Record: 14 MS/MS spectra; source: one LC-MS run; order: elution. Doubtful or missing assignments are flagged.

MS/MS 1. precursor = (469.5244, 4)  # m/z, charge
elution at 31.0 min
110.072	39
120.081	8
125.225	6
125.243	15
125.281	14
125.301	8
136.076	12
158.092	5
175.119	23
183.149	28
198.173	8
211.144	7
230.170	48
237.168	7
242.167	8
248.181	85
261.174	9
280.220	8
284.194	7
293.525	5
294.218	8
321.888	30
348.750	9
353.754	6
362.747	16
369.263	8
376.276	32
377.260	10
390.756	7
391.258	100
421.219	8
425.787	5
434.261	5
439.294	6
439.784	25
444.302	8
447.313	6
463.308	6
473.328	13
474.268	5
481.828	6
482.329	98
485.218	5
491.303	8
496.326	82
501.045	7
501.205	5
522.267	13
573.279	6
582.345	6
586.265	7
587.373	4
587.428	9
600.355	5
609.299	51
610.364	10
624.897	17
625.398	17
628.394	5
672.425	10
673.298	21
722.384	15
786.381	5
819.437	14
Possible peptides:
1) (+229.16)-K(+229.16)HGPIPLSTYM(+15.99)R selected as M+1 (very high, 99%)
Matched intensity: 48%
Bond coverage: 10 of 11
Peak identities: 175.119 = y1; 485.218 = y3; 586.265 = y4; 673.298 = y5; 786.381 = y6; 587.428 = b1; 294.218 = b1++; 362.747 = b2++; 242.167 = b2+++; 391.258 = b3++; 261.174 = b3+++; 439.784 = b4++; 293.525 = b4+++; 496.326 = b5++; 158.092 = y1-NH3; 421.219 = y3-CH4SO; 522.267 = y4-CH4SO; 609.299 = y5-CH4SO; 722.384 = y6-CH4SO; 819.437 = y7-CH4SO; 110.072 = H immonium; 136.076 = Y immonium; 230.170 = cleaved tag

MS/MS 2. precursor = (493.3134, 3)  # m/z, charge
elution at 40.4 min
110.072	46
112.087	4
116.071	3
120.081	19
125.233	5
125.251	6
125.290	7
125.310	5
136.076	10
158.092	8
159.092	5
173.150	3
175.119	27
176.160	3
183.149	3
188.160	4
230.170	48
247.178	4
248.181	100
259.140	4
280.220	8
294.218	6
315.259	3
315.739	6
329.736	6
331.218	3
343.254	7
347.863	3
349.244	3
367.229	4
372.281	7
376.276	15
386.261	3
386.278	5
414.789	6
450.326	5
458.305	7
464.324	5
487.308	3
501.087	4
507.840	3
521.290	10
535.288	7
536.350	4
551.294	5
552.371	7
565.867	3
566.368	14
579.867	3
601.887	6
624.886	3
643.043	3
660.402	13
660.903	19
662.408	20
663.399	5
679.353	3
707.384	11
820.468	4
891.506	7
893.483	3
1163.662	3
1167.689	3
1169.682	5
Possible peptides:
1) (+229.16)-K(+229.16)AIGVGFATR (very high, 98%)
Mass error: +0.1 ppm
Matched intensity: 32%
Bond coverage: 8 of 9
Peak identities: 175.119 = y1; 551.294 = y5; 707.384 = y7; 820.468 = y8; 891.506 = y9; 294.218 = b1++; 329.736 = b2++; 386.278 = b3++; 414.789 = b4++; 464.324 = b5++; 566.368 = b7++; 601.887 = b8++; 158.092 = y1-NH3; 259.140 = y2-NH3; 487.308 = p-H2O+++; 112.087 = R-NH3 immonium; 120.081 = F immonium; 230.170 = cleaved tag

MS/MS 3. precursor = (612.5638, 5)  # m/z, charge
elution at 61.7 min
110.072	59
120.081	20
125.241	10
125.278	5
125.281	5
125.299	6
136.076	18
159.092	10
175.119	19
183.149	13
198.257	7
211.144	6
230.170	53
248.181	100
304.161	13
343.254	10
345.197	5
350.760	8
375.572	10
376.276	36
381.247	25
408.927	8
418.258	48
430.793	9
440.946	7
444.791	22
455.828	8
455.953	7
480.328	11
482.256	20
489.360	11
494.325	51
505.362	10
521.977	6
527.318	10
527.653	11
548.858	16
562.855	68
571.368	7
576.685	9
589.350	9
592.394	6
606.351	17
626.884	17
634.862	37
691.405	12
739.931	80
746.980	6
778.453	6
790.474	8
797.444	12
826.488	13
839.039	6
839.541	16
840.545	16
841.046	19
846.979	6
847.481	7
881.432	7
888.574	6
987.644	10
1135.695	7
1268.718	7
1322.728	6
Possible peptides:
1) (+229.16)-K(+229.16)MGLVHQLVDPLGPGLK(+229.16)GPEER selected as M+1 (very high, 99%)
Matched intensity: 55%
Bond coverage: 12 of 21
Peak identities: 175.119 = y1; 304.161 = y2; 606.351 = y9++; 1268.718 = y10; 634.862 = y10++; 691.405 = y11++; 739.931 = y12++; 797.444 = y13++; 846.979 = y14++; 888.574 = b4; 444.791 = b4++; 987.644 = b5; 494.325 = b5++; 562.855 = b6++; 375.572 = b6+++; 626.884 = b7++; 418.258 = b7+++; 455.953 = b8+++; 790.474 = b10++; 527.318 = b10+++; 183.149 = int. PL-CO; 211.144 = int. PL; 110.072 = H immonium; 230.170 = cleaved tag; 527.653 = b10+++ 13C; 847.481 = y14++ 13C

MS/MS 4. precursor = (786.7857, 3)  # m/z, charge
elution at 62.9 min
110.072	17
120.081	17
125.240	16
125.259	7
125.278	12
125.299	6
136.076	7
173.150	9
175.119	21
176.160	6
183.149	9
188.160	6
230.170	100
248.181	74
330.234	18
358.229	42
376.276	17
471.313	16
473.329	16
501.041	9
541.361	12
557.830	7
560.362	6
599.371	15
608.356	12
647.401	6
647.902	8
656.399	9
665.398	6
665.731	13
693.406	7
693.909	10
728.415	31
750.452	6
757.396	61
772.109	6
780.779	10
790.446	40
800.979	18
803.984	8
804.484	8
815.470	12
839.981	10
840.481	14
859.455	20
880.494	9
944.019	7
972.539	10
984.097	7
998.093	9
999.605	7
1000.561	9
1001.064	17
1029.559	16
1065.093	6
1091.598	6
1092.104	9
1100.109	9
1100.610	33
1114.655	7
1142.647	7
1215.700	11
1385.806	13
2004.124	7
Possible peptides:
1) (+229.16)-QLQEMLGLTK(+229.16)PSAAQGAR selected as M+1 (very high, 99%)
Matched intensity: 51%
Bond coverage: 11 of 17
Peak identities: 175.119 = y1; 757.396 = y8; 1114.655 = y9; 557.830 = y9++; 1215.700 = y10; 608.356 = y10++; 1385.806 = y12; 693.406 = y12++; 815.470 = y14++; 944.019 = y16++; 1000.561 = y17++; 358.229 = b1; 471.313 = b2; 599.371 = b3; 728.415 = b4; 859.455 = b5; 972.539 = b6; 1029.559 = b7; 1142.647 = b8; 800.979 = b10++; 330.234 = a1; 780.779 = p-NH3+++; 230.170 = cleaved tag; 693.909 = y12++ 13C; 1001.064 = y17++ 13C

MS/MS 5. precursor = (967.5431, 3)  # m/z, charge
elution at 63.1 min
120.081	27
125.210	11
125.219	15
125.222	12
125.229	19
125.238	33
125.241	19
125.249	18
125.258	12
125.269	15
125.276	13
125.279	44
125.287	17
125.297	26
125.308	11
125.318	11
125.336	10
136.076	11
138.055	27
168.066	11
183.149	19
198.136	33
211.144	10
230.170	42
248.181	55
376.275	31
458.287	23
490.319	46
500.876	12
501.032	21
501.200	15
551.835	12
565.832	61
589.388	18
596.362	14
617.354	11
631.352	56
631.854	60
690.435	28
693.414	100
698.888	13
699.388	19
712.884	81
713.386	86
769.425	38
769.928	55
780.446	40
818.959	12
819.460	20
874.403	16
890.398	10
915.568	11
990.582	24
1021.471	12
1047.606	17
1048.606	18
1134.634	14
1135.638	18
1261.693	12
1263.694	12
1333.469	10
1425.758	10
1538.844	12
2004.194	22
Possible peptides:
1) (+229.16)-K(+229.16)GGVDSQMYLVQSGPLSPGYK(+229.16) selected as M+2 (very high, 98%)
Matched intensity: 53%
Bond coverage: 13 of 20
Peak identities: 376.275 = y1; 596.362 = y3; 693.414 = y4; 780.446 = y5; 990.582 = y7; 1047.606 = y8; 1134.634 = y9; 631.854 = y10++; 819.460 = y13++; 915.568 = b5; 458.287 = b5++; 565.832 = b7++; 1261.693 = b8; 631.352 = b8++; 712.884 = b9++; 769.425 = b10++; 818.959 = b11++; 136.076 = Y immonium; 230.170 = cleaved tag; 713.386 = b9++ 13C; 769.928 = b10++ 13C; 1048.606 = y8 13C; 1135.638 = y9 13C

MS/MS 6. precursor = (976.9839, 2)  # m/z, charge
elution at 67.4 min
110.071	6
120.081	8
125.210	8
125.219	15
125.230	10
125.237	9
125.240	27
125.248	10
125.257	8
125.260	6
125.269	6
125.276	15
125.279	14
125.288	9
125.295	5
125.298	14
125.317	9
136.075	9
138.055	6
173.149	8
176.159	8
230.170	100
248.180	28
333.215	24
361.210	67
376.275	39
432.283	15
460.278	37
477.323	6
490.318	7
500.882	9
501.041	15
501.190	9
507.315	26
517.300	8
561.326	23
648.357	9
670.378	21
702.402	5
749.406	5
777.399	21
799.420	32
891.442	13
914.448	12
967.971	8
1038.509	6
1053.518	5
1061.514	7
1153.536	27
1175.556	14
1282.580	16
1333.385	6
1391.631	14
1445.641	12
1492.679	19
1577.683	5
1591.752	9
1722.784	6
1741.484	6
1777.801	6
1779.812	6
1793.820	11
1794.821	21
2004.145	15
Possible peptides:
1) (+229.16)-MVTSENFDEYMK(+229.16) selected as M+1 (very high, 99%)
Matched intensity: 62%
Bond coverage: 11 of 11
Peak identities: 376.275 = y1; 507.315 = y2; 670.378 = y3; 799.420 = y4; 914.448 = y5; 1061.514 = y6; 1175.556 = y7; 1391.631 = y9; 1492.679 = y10; 1591.752 = y11; 361.210 = b1; 460.278 = b2; 561.326 = b3; 648.357 = b4; 777.399 = b5; 891.442 = b6; 1038.509 = b7; 1153.536 = b8; 1282.580 = b9; 1445.641 = b10; 333.215 = a1; 432.283 = a2; 749.406 = a5; 967.971 = p-NH3++; 120.081 = F immonium; 136.075 = Y immonium; 230.170 = cleaved tag

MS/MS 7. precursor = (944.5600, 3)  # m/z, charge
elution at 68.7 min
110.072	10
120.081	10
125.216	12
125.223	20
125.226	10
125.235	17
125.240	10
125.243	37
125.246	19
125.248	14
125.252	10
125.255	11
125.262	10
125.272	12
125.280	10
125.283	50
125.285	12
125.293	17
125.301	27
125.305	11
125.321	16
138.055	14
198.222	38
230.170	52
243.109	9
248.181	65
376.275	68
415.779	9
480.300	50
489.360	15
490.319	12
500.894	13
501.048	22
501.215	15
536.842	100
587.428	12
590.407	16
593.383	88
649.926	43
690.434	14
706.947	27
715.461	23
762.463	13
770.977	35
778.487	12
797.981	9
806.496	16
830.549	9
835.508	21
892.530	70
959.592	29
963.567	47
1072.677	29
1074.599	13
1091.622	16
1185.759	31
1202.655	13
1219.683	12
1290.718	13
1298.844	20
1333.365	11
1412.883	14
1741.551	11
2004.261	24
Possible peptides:
1) (+229.16)-K(+229.16)TAAELLLNQAQQAGGSTTLK(+229.16) selected as M+1 (very high, 99%)
Matched intensity: 60%
Bond coverage: 17 of 20
Peak identities: 376.275 = y1; 489.360 = y2; 590.407 = y3; 778.487 = y5; 835.508 = y6; 892.530 = y7; 963.567 = y8; 1091.622 = y9; 1219.683 = y10; 1290.718 = y11; 587.428 = b1; 830.549 = b4; 415.779 = b4++; 959.592 = b5; 480.300 = b5++; 1072.677 = b6; 536.842 = b6++; 1185.759 = b7; 593.383 = b7++; 1298.844 = b8; 649.926 = b8++; 1412.883 = b9; 706.947 = b9++; 770.977 = b10++; 806.496 = b11++; 1074.599 = y9-NH3; 1202.655 = y10-NH3; 762.463 = b10-NH3++; 797.981 = b11-NH3++; 243.109 = int. NQ; 230.170 = cleaved tag

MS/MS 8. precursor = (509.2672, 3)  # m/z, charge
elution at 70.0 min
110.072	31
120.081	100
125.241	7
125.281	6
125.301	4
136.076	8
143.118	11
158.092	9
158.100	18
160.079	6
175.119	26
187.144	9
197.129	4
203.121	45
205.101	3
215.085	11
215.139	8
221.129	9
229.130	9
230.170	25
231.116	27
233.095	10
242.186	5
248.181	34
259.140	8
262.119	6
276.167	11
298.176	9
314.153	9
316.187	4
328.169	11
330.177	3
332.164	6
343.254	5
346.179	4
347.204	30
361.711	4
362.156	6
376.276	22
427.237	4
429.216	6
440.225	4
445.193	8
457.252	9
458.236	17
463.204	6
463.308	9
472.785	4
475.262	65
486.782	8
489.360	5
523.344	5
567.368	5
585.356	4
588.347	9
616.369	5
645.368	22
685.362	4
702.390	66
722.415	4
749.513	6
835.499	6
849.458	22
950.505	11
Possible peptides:
1) MVMTLTFGGIQATR (very high, 99%)
Mass error: +0.3 ppm
Matched intensity: 69%
Bond coverage: 12 of 13
Peak identities: 175.119 = y1; 276.167 = y2; 347.204 = y3; 475.262 = y4; 588.347 = y5; 645.368 = y6; 702.390 = y7; 849.458 = y8; 950.505 = y9; 231.116 = b2; 362.156 = b3; 463.204 = b4; 158.092 = y1-NH3; 259.140 = y2-NH3; 330.177 = y3-NH3; 457.252 = y4-H2O; 458.236 = y4-NH3; 229.130 = y4-H2O++; 685.362 = y7-NH3; 445.193 = b4-H2O; 203.121 = a2; 187.144 = int. TL-CO; 197.129 = int. TL-H2O; 205.101 = int. MT-CO; 215.085 = int. MT-H2O; 215.139 = int. TL; 233.095 = int. MT; 262.119 = int. FGG; 298.176 = int. TLT-H2O; 314.153 = int. VMT-H2O; 316.187 = int. TLT; 328.169 = int. MTL-H2O; 332.164 = int. VMT; 346.179 = int. MTL; 120.081 = F immonium

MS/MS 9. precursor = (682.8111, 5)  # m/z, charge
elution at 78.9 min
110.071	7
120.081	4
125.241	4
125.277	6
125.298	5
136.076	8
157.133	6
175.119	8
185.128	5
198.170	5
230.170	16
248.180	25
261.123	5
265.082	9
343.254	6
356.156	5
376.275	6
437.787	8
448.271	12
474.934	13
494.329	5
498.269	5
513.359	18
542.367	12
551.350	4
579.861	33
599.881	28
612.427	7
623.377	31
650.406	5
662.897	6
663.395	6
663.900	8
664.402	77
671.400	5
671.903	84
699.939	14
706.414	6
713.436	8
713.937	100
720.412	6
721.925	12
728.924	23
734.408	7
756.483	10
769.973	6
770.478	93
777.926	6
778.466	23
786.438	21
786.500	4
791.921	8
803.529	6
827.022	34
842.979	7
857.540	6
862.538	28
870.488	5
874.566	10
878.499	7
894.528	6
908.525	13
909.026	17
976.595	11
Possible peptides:
1) (+229.16)-IGLVNK(+229.16)DEVLLALDNPSGNIAGTLK(+229.16)R selected as M+2 (very high, 99%)
Matched intensity: 75%
Bond coverage: 20 of 25
Peak identities: 175.119 = y1; 803.529 = y5; 874.566 = y6; 437.787 = y6++; 494.329 = y7++; 551.350 = y8++; 579.861 = y9++; 623.377 = y10++; 671.903 = y11++; 448.271 = y11+++; 728.924 = y12++; 786.438 = y13++; 842.979 = y14++; 878.499 = y15++; 343.254 = b1; 513.359 = b3; 612.427 = b4; 542.367 = b6++; 599.881 = b7++; 664.402 = b8++; 713.937 = b9++; 770.478 = b10++; 827.022 = b11++; 862.538 = b12++; 976.595 = b14++; 786.500 = y5-NH3; 857.540 = y6-NH3; 662.897 = y11-H2O++; 663.395 = y11-NH3++; 720.412 = y12-NH3++; 777.926 = y13-NH3++; 157.133 = int. LA-CO; 185.128 = int. LA; 356.156 = int. NPSG; 230.170 = cleaved tag; 663.900 = y11-NH3++ 13C

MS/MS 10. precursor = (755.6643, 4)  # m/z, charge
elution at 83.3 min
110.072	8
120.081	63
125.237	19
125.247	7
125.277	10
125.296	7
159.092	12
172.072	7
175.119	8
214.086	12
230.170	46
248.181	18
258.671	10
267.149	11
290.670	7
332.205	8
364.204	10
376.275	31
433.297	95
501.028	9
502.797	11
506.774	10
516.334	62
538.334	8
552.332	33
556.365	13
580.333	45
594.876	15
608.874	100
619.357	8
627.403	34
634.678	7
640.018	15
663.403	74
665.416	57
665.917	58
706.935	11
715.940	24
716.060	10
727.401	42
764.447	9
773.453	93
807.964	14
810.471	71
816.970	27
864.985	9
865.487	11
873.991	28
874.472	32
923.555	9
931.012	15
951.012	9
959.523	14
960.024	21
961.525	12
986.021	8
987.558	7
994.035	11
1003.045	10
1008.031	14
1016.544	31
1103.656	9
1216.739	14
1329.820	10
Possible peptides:
1) (+229.16)-FNRPFIVLITDSNNGNIFFM(+15.99)GK(+229.16) selected as M+1 (very high, 99%)
Matched intensity: 81%
Bond coverage: 16 of 21
Peak identities: 376.275 = y1; 433.297 = y2; 580.333 = y3; 290.670 = y3++; 727.401 = y4; 364.204 = y4++; 874.472 = y5; 987.558 = y6; 1008.031 = y16++; 502.797 = b6++; 1103.656 = b7; 552.332 = b7++; 1216.739 = b8; 608.874 = b8++; 1329.820 = b9; 665.416 = b9++; 715.940 = b10++; 773.453 = b11++; 816.970 = b12++; 873.991 = b13++; 931.012 = b14++; 959.523 = b15++; 1016.544 = b16++; 516.334 = y3-CH4SO; 258.671 = y3-CH4SO++; 663.403 = y4-CH4SO; 332.205 = y4-CH4SO++; 810.471 = y5-CH4SO; 923.555 = y6-CH4SO; 706.935 = b10-H2O++; 764.447 = b11-H2O++; 807.964 = b12-H2O++; 864.985 = b13-H2O++; 951.012 = b15-NH3++; 172.072 = int. NG; 120.081 = F immonium; 230.170 = cleaved tag; 665.917 = b9++ 13C; 865.487 = b13-H2O++ 13C; 960.024 = b15++ 13C

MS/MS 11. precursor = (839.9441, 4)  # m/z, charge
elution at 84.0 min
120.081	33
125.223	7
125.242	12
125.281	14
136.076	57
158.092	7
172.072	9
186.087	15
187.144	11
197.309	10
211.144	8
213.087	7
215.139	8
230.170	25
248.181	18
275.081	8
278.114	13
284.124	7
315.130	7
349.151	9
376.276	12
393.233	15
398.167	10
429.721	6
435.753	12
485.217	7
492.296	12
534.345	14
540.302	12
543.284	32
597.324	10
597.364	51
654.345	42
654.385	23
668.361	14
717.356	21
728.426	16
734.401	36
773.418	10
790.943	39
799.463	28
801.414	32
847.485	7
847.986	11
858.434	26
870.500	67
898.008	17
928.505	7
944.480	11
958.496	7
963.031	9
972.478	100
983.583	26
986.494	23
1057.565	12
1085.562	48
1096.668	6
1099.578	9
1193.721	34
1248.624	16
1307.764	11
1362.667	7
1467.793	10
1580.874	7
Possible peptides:
1) (+229.16)-YFGGFGNLYNAETILC(+57.02)NPLIAAH(+57.02)GTK(+229.16) (moderate, 75%)
Peak identities: 376.276 = y1; 534.345 = y3; 728.426 = y4; 799.463 = y5; 870.500 = y6; 435.753 = y6++; 983.583 = y7; 492.296 = y7++; 1096.668 = y8; 1193.721 = y9; 597.364 = y9++; 1307.764 = y10; 654.385 = y10++; 1467.793 = y11; 734.401 = y11++; 1580.874 = y12; 790.943 = y12++; 847.485 = y13++; 898.008 = y14++; 393.233 = b1; 540.302 = b2; 597.324 = b3; 654.345 = b4; 801.414 = b5; 858.434 = b6; 972.478 = b7; 1085.562 = b8; 1248.624 = b9; 1362.667 = b10; 773.418 = a5; 944.480 = a7; 1057.565 = a8; 158.092 = int. NA-CO; 172.072 = int. GN; 186.087 = int. NA; 187.144 = int. TI-CO; 211.144 = int. PL; 215.139 = int. TI; 275.081 = int. C(+57.02)N; 278.114 = int. YN; 315.130 = int. NAE; 349.151 = int. YNA; 485.217 = int. LC(+57.02)NP; 120.081 = F immonium; 136.076 = Y immonium; 230.170 = cleaved tag; 847.986 = y13++ 13C

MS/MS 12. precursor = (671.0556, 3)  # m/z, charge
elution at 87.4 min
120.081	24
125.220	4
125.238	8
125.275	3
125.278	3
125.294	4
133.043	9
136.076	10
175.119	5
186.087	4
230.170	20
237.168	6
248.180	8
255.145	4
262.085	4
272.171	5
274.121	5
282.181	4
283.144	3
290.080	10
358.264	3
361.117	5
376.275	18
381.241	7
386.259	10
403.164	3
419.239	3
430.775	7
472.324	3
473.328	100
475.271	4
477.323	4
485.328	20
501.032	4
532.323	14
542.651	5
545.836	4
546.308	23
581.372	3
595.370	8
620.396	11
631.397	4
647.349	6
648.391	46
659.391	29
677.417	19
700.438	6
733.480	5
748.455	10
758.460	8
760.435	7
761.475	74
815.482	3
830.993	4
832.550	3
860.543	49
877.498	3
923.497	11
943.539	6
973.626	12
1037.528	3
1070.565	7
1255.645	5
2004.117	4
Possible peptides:
1) (+229.16)-GVVYLVLC(+57.02)EAGFPK(+229.16) selected as M+1 (very high, 99%)
Matched intensity: 66%
Bond coverage: 12 of 13
Peak identities: 376.275 = y1; 473.328 = y2; 237.168 = y2++; 620.396 = y3; 677.417 = y4; 748.455 = y5; 877.498 = y6; 1037.528 = y7; 386.259 = b2; 485.328 = b3; 648.391 = b4; 761.475 = b5; 860.543 = b6; 973.626 = b7; 358.264 = a2; 733.480 = a5; 832.550 = a6; 262.085 = int. C(+57.02)E-CO; 274.121 = int. LC(+57.02); 290.080 = int. C(+57.02)E; 361.117 = int. C(+57.02)EA; 403.164 = int. LC(+57.02)E; 120.081 = F immonium; 133.043 = C(cam) immonium; 136.076 = Y immonium; 230.170 = cleaved tag

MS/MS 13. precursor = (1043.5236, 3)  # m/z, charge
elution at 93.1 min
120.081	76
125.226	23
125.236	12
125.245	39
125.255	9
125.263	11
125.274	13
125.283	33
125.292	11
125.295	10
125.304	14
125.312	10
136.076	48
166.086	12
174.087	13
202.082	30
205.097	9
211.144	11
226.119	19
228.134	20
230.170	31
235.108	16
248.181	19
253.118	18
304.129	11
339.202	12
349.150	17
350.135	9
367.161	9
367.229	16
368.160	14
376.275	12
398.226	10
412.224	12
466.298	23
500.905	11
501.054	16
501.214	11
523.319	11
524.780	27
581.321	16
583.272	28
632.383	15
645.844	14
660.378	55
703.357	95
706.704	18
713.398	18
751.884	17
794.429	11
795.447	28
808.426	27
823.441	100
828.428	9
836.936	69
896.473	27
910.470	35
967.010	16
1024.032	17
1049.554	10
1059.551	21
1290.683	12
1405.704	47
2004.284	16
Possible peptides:
1) (+229.16)-HVGHYPQLEDPLGFLNAYYGFINSF selected as M+1 (very high, 99%)
Matched intensity: 74%
Bond coverage: 19 of 24
Peak identities: 166.086 = y1; 253.118 = y2; 367.161 = y3; 367.229 = b1; 466.298 = b2; 523.319 = b3; 660.378 = b4; 823.441 = b5; 412.224 = b5++; 524.780 = b7++; 581.321 = b8++; 1290.683 = b9; 645.844 = b9++; 1405.704 = b10; 703.357 = b10++; 751.884 = b11++; 808.426 = b12++; 836.936 = b13++; 910.470 = b14++; 967.010 = b15++; 1024.032 = b16++; 1059.551 = b17++; 235.108 = y2-H2O; 349.150 = y3-H2O; 350.135 = y3-NH3; 828.428 = b13-NH3++; 632.383 = a4; 795.447 = a5; 174.087 = int. NS-CO; 202.082 = int. NS; 205.097 = int. GF; 211.144 = int. PL; 226.119 = int. PQ; 228.134 = int. LN; 339.202 = int. PQL; 368.160 = int. YGF; 583.272 = int. PQLED; 120.081 = F immonium; 136.076 = Y immonium; 230.170 = cleaved tag

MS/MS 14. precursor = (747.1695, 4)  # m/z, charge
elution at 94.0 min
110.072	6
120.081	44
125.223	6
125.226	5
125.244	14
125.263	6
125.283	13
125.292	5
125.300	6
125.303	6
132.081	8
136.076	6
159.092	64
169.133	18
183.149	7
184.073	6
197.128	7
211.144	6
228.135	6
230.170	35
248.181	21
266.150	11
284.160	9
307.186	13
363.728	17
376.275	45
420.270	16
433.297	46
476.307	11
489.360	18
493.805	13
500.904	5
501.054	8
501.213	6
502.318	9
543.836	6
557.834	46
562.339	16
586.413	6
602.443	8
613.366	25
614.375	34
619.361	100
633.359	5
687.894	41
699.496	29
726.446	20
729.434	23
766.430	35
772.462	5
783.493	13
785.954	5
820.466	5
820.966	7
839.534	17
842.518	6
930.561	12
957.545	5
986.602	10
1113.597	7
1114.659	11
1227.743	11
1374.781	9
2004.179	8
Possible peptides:
1) (+229.16)-FVHILFQLM(+15.99)PVSFLNWFGEGK(+229.16) selected as M+2 (high, 85%)
Matched intensity: 72%
Bond coverage: 14 of 20
Peak identities: 376.275 = y1; 433.297 = y2; 562.339 = y3; 619.361 = y4; 766.430 = y5; 476.307 = b2; 613.366 = b3; 307.186 = b3++; 726.446 = b4; 363.728 = b4++; 839.534 = b5; 420.270 = b5++; 986.602 = b6; 493.805 = b6++; 1114.659 = b7; 557.834 = b7++; 1227.743 = b8; 614.375 = b8++; 1374.781 = b9; 687.894 = b9++; 785.954 = b11++; 820.466 = b12-H2O++; 169.133 = int. PV-CO; 197.128 = int. PV; 228.135 = int. LN; 266.150 = int. PVS-H2O; 284.160 = int. PVS; 110.072 = H immonium; 120.081 = F immonium; 159.092 = W immonium; 230.170 = cleaved tag; 820.966 = b12-H2O++ 13C

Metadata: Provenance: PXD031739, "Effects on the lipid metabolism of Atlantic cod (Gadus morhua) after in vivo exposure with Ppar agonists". Sampled organism(s): Gadus morhua. Sample details: material: liver. Peptides were generated by digestion with trypsin. The mass spectrometer used was Q Exactive, with HCD as the fragmentation method.